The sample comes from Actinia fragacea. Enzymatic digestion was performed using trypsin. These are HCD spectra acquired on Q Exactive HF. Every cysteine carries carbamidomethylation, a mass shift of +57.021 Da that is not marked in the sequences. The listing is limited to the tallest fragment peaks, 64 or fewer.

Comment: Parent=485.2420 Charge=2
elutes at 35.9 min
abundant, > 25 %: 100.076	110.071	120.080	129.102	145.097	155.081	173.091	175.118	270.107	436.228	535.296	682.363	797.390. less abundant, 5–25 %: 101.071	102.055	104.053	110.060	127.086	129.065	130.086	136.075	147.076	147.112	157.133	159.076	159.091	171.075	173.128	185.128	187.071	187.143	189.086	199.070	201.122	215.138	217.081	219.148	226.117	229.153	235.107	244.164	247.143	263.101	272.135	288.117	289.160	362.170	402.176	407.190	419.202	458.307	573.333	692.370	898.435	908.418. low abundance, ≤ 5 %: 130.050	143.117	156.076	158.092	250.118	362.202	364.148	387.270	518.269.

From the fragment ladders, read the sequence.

Taking the precursor at m/z 485.2420 with its charge of 2+, we get a neutral mass of 968.469 Da.

y ions, from the C-terminus, starting at water plus a proton (19.018):
y1 175.118: +156.100 = R
y2 289.160: +114.042 = N
y3 436.228: +147.068 = F
y4 535.296: +99.068 = V
y5 682.363: +147.067 = F
y6 797.390: +115.027 = D
y7 898.435: +101.045 = T
Last y -> MH+ (whole peptide): 71.04 = A

b ladder (N-terminus first), start = proton (1.007):
b2 173.091: +172.084 = a gap that fits A + T (order open)
b3 288.117: +115.026 = D

The peptide ATDFVFNR is the match, with a theoretical mass of 968.472 Da.

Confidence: confident
Assignments: 175.12 -> y1 | 289.16 -> y2 | 436.23 -> y3 | 535.30 -> y4 | 682.36 -> y5 | 797.39 -> y6 | 898.44 -> y7 | 173.09 -> b2 | 288.12 -> b3 | 158.09 -> y1-NH3 | 272.14 -> y2-NH3 | 419.20 -> y3-NH3 | 518.27 -> y4-NH3 | 155.08 -> b2-H2O | 270.11 -> b3-H2O | 145.10 -> a2 | 189.09 -> int. TD-CO | 199.07 -> int. TD-H2O | 217.08 -> int. TD | 219.15 -> int. FV-CO | 235.11 -> int. DF-CO | 247.14 -> int. FV | 263.10 -> int. DF | 362.17 -> int. DFV | 364.15 -> int. TDF | 120.08 -> imm F